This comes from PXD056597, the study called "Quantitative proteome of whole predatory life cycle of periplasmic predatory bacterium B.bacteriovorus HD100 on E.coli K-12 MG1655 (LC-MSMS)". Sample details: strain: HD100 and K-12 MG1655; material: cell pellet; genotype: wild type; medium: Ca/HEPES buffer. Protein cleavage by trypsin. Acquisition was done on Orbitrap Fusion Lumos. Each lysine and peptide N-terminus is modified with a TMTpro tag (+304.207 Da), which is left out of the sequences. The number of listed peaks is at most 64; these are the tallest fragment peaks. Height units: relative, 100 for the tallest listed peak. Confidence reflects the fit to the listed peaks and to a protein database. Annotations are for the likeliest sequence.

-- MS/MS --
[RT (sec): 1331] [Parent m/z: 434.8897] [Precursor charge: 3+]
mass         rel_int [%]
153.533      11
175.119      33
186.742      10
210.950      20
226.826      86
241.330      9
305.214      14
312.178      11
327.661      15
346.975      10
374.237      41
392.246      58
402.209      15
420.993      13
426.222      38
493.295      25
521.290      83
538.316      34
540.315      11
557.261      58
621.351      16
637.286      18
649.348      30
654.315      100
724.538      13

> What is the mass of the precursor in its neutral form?
With 1.00728 as the proton mass, (m/z − 1.00728) × 3 = 1301.647 Da.

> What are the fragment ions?
175.119 = y1 +R, 312.178 = y2 +H, 426.222 = y3 +N, 557.261 = y4 +M, 654.315 = y5 +P, 327.661 = y5²⁺, 392.246 = b1 +S, 521.290 = b2 +E, 649.348 = b3 +Q, 637.286 = y5-NH3, 493.295 = a2, 621.351 = a3, 305.214 = intact tag

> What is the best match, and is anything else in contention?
{"SEQPMNHR": "very strong, 99%"}

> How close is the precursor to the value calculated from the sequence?
The error is +0.1 ppm, given a calculated m/z of 434.8896.